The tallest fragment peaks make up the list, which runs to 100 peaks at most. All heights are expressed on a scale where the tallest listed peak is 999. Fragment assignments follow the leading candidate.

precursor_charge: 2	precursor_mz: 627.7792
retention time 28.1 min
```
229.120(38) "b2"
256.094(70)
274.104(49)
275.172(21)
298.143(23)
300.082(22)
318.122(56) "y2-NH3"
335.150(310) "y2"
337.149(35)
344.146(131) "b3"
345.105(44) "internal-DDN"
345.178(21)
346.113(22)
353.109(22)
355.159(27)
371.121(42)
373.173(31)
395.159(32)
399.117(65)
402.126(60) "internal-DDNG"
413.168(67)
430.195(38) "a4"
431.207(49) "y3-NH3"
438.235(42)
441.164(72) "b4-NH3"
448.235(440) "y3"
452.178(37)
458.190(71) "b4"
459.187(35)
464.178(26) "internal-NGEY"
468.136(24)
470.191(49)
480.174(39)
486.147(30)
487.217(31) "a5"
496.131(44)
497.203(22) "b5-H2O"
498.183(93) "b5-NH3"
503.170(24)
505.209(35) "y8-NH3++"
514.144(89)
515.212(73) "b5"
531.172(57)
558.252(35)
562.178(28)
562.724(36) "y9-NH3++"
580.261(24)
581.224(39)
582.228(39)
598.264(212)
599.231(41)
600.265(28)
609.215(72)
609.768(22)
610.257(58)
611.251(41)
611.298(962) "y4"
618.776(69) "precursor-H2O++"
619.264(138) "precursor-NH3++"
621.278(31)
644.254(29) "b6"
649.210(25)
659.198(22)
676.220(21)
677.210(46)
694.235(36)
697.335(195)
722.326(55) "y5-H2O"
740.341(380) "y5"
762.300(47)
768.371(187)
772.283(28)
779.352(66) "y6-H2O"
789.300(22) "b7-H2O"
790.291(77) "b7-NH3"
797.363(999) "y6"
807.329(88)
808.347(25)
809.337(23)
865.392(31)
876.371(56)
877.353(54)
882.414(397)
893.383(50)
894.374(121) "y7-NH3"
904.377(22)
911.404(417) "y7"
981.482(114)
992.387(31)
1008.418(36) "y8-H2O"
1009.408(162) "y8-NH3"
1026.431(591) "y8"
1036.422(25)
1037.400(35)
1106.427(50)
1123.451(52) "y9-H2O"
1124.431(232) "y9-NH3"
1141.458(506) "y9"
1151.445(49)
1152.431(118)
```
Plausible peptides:
* IDDNGEYIC(cam)R - 50%
* LDDNGEYIC(cam)R - 50%
Measured neutral mass: 1253.544 Da

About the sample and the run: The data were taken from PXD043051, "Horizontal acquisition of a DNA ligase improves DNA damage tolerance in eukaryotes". Source species: Adineta vaga. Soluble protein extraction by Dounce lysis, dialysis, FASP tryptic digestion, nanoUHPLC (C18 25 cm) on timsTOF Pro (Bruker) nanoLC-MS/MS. Recorded for this sample: material: whole animal soluble protein extract. For digestion, trypsin was used. Which instrument? timsTOF Pro.